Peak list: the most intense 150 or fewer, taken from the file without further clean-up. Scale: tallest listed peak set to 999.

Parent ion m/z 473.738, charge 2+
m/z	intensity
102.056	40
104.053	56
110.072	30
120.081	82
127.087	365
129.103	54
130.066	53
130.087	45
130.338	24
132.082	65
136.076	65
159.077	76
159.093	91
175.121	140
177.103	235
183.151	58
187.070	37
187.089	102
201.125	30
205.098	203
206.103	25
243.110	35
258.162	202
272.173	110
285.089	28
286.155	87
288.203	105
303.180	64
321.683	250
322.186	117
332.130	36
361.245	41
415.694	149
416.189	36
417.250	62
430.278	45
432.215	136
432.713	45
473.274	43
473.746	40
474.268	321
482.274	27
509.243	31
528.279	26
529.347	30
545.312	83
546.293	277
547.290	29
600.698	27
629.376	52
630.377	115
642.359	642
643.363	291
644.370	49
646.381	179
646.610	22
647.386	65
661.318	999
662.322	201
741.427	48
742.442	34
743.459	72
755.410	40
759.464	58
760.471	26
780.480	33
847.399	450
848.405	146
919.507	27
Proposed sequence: VWDEELR (confidence 0.99)
Modifications: none
Protein: DUF234 domain-containing protein (SAMN02745219_00243, A0A1M6ART3)
Measured neutral mass: 945.461 Da
Residues whose order the peaks leave open: none
Annotation:
102.06	Imm-E
159.09	Imm-W
175.12	y1
258.16	a2
286.16	b2
288.20	y2
415.69	y6-17(2+)
417.25	y3
528.28	y4-18
546.29	y4
661.32	y5
662.32	y5 13C
847.40	y6
848.41	y6 13C

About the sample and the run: The analysed material came from Desulfofundulus sp. TPOSR. Recorded for this sample: strain: TPOSR (DSM 110707); genome: GCF_011393055.1; material: cells; treatment: lactate (20 mM) as electron donor; time: mid-exponential phase. Proteins were cut into peptides with trypsin. Peptides were fragmented with HCD and the spectra were recorded on Orbitrap Exploris 480.